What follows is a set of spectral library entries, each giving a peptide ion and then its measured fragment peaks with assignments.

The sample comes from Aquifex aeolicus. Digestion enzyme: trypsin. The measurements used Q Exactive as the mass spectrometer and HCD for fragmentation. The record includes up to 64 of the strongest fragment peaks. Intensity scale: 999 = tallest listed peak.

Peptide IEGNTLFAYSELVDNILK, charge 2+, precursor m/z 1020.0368
167.019 , 264
185.165 , 174 <internal-LV-CO>
197.128 , 163
201.123 , 152
213.160 , 163 <internal-LV>
215.139 , 381 <a2>
229.118 , 132
243.133 , 685 <b2>
260.196 , 242 <y2>
273.119 , 217 <internal-GNT>
288.117 , 108
300.155 , 150 <b3>
342.202 , 106 <internal-ELV>
343.160 , 135 <internal-DNI>
373.279 , 121 <y3>
384.151 , 234
439.219 , 171
470.227 , 104
480.212 , 161
487.323 , 547 <y4>
497.235 , 345 <b5-H2O>
498.223 , 168 <b5-NH3>
515.247 , 216 <b5>
546.101 , 150
552.300 , 144
556.298 , 292
583.309 , 109
602.350 , 999 <y5>
610.320 , 110 <b6-H2O>
611.310 , 177 <b6-NH3>
628.333 , 104 <b6>
645.286 , 102
701.420 , 263 <y6>
730.379 , 112
814.502 , 179 <y7>
829.417 , 142 <b8-NH3>
943.549 , 235 <y8>
1012.557 , 104 <y9-H2O>
1030.577 , 578 <y9>
1038.598 , 126
1112.462 , 163
1152.626 , 144
1185.701 , 371
1193.637 , 645 <y10>
1249.639 , 138
1258.603 , 327
1264.676 , 861 <y11>
1281.659 , 116
1282.663 , 121
1320.655 , 111 <b12-H2O>
1326.631 , 121
1359.667 , 201
1360.656 , 217
1394.749 , 155
1411.746 , 915 <y12>
1413.783 , 296
1445.749 , 103
1488.699 , 117
1524.818 , 285 <y13>
1617.768 , 120
1618.736 , 122
1625.851 , 143
1652.838 , 106
1797.945 , 111
ID confidence: 99%

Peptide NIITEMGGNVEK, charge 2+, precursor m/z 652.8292
155.118 , 107
183.113 , 91
187.144 , 17 <internal-IT-CO>
197.129 , 22 <internal-IT-H2O>
199.181 , 17
200.139 , 999 <a2>
215.139 , 53 <internal-IT>
228.134 , 505 <b2>
231.098 , 24 <internal-TE>
239.095 , 14
240.133 , 16
243.080 , 14
244.166 , 12
258.144 , 30 <y2-H2O>
260.106 , 188
262.102 , 37
276.156 , 43 <y2>
279.103 , 15
279.134 , 229
299.062 , 13
300.165 , 15
326.171 , 21 <internal-ITE-H2O>
328.160 , 17 <internal-GGNV>
341.218 , 122 <b3>
344.183 , 13 <internal-ITE>
355.069 , 36
359.028 , 14
360.133 , 14 <internal-MGGN>
373.190 , 41
374.195 , 52
375.223 , 22 <y3>
392.217 , 36
393.220 , 53
424.255 , 21 <b4-H2O>
425.243 , 13 <b4-NH3>
440.216 , 12
442.172 , 15
442.265 , 14 <b4>
459.201 , 19
489.265 , 21 <y4>
546.286 , 46 <y5>
553.297 , 21 <b5-H2O>
588.246 , 20
590.225 , 21
603.310 , 175 <y6>
612.297 , 19
671.286 , 19
672.269 , 13
689.290 , 34
703.309 , 18
734.350 , 228 <y7>
802.374 , 30
808.437 , 18
845.373 , 34
863.393 , 165 <y8>
946.429 , 37 <y9-H2O>
964.440 , 589 <y9>
972.508 , 12
974.438 , 12
1059.505 , 36 <y10-H2O>
1061.497 , 12
1077.523 , 525 <y10>
1200.589 , 31
1201.609 , 19
ID confidence: 99%

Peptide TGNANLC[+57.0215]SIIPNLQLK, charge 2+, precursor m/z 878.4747
159.076 , 31 <b2>
186.087 , 42 <internal-NA>
212.103 , 37 <internal-PN>
215.139 , 35
243.133 , 40
244.093 , 39
244.164 , 37
258.144 , 30
259.074 , 30
260.197 , 48 <y2>
263.138 , 34
273.119 , 132 <b3>
286.139 , 66
325.187 , 46 <internal-IPN>
344.156 , 96 <b4>
364.167 , 28
388.256 , 57 <y3>
396.150 , 67
413.173 , 48
424.145 , 69
440.185 , 32 <b5-H2O>
441.173 , 168 <b5-NH3>
453.247 , 112 <internal-PNLQ>
458.199 , 60 <b5>
501.339 , 45 <y4>
509.233 , 32
519.217 , 30
526.261 , 68
536.247 , 33
537.228 , 48
543.292 , 29 <a6>
553.271 , 31 <b6-H2O>
554.256 , 179 <b6-NH3>
566.332 , 85 <internal-PNLQL>
571.284 , 107 <b6>
615.385 , 29 <y5>
662.311 , 32
695.411 , 50 <y6-NH3>
712.435 , 999 <y6>
714.292 , 37 <b7-NH3>
714.425 , 29
825.518 , 264 <y7>
863.374 , 28
892.447 , 31
896.392 , 33
905.472 , 83
913.419 , 42 <b9-H2O>
914.408 , 40 <b9-NH3>
931.430 , 38 <b9>
938.601 , 97 <y8>
1025.636 , 250 <y9>
1027.464 , 38
1044.528 , 29
1096.546 , 39
1097.544 , 46
1108.510 , 51
1168.649 , 37 <y10-NH3>
1185.665 , 390 <y10>
1207.575 , 37
1278.624 , 50
1298.750 , 114 <y11>
1370.640 , 33
1399.649 , 35
1412.797 , 94 <y12>
ID confidence: 99%

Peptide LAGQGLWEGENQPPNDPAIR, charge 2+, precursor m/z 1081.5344
157.133 , 19 <a2>
159.091 , 29 <immonium W>
175.119 , 71 <y1>
185.128 , 58 <b2>
186.087 , 20 <internal-GQ>
243.110 , 25 <internal-NQ>
257.123 , 19 <internal-AGQ>
259.175 , 32
288.203 , 25 <y2>
299.171 , 24 <internal-QGL>
316.130 , 18 <internal-WE>
355.234 , 23
357.191 , 21 <internal-GLW>
370.209 , 28 <b4>
382.209 , 44
399.234 , 26 <a5>
410.204 , 43 <b5-NH3>
424.183 , 36 <internal-PPND>
427.230 , 49 <b5>
440.230 , 22
456.292 , 650 <y4>
461.604 , 18
495.293 , 49
512.320 , 63 <a6>
522.306 , 19 <b6-H2O>
523.289 , 43 <b6-NH3>
540.312 , 35 <b6>
554.295 , 17 <y5-NH3>
571.319 , 32 <y5>
670.350 , 18
681.374 , 20
698.396 , 31 <a7>
708.379 , 18 <b7-H2O>
726.388 , 47 <b7>
742.346 , 20
744.292 , 38
782.414 , 141 <y7>
837.426 , 24 <b8-H2O>
855.433 , 59 <b8>
862.438 , 47 <y8-NH3>
879.467 , 999 <y8>
914.393 , 22
925.462 , 18
990.513 , 35 <y9-NH3>
1007.530 , 94 <y9>
1041.504 , 20 <b10>
1072.522 , 21 <p-H2O^2+>
1073.026 , 38 <p-NH3^2+>
1099.480 , 19
1121.570 , 101 <y10>
1155.542 , 25 <b11>
1172.567 , 33
1250.602 , 41 <y11>
1265.586 , 28 <b12-H2O>
1266.576 , 61 <b12-NH3>
1283.594 , 113 <b12>
1290.592 , 25 <y12-NH3>
1307.634 , 341 <y12>
1419.653 , 39 <y13-NH3>
1436.679 , 201 <y13>
1598.551 , 19
1622.761 , 260 <y14>
1735.843 , 47 <y15>
1792.842 , 91 <y16>
ID confidence: 99%

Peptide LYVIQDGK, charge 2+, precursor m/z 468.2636
166.086 , 33
173.092 , 38
175.071 , 21
185.165 , 87 <internal-VI-CO>
186.124 , 26 <y2-H2O>
197.128 , 30
199.180 , 24
201.086 , 42
204.134 , 177 <y2>
213.159 , 59 <internal-VI>
215.139 , 32
217.137 , 22
218.150 , 44
227.175 , 23
235.144 , 64 <internal-YV-CO>
242.150 , 35 <internal-IQ>
243.133 , 54
244.093 , 61 <internal-QD>
244.130 , 17
249.160 , 999 <a2>
258.145 , 21
263.138 , 46 <internal-YV>
267.150 , 22
272.125 , 116
277.155 , 420 <b2>
301.114 , 30 <internal-QDG>
301.149 , 22 <y3-H2O>
305.182 , 164
310.176 , 37
319.126 , 19
319.161 , 272 <y3>
338.208 , 28
341.219 , 35 <internal-VIQ>
356.218 , 25
357.176 , 48 <internal-IQD>
357.216 , 22
376.223 , 60 <b3>
385.208 , 19
411.198 , 16
412.182 , 24
429.208 , 132 <y4-H2O>
430.193 , 200 <y4-NH3>
436.222 , 168
447.220 , 285 <y4>
456.244 , 54 <internal-VIQD>
462.721 , 16
513.269 , 19
531.284 , 17
536.251 , 25
542.293 , 21 <y5-H2O>
549.305 , 163
551.306 , 19
560.304 , 493 <y5>
641.362 , 28 <y6-H2O>
642.344 , 19 <y6-NH3>
659.372 , 973 <y6>
662.395 , 136
687.331 , 17
773.422 , 40
777.358 , 56
791.431 , 170
822.435 , 334 <y7>
862.472 , 36
924.436 , 41
ID confidence: 99%